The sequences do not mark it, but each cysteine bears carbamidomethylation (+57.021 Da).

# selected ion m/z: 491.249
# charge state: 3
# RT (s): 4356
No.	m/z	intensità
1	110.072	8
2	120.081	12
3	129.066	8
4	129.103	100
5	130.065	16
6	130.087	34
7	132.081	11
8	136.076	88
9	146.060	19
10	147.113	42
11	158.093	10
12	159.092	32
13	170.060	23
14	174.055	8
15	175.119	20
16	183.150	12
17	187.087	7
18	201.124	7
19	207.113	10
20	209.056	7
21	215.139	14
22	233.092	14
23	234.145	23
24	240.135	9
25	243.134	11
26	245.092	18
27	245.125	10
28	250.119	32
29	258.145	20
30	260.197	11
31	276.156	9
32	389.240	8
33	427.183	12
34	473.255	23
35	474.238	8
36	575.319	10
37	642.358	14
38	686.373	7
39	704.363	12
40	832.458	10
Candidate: NYAGAYKEWLEK - confident
Modified residues: none | Share of listed intensity explained: 53% | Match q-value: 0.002 | Protein match: Thiosulfate sulfurtransferase (rhodanese)-like domain containing 1 (Tstd1, E9PY03) | Residues whose order the peaks leave open: N1-Y6
Fragment assignments: 129.103 is y(1)-H2O, 130.087 is y(1)-NH3, 136.076 is imm Y, 147.113 is y(1), 159.092 is imm W, 250.119 is a(2), 258.145 is y(2)-H2O, 276.156 is y(2), 389.240 is y(3), 575.319 is y(4), 704.363 is y(5), 832.458 is y(6)

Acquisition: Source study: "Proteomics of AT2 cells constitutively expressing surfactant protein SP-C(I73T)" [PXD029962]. The sample originates from Mus musculus. Recorded for this sample: strain: C57BL/6J; material: isolated lung alveolar type 2 cells; genotype: Sftpc I73T knock-in (I73T/CreERT). Proteins were subjected to digestion with trypsin. Instrument and fragmentation method: Q Exactive HF, HCD.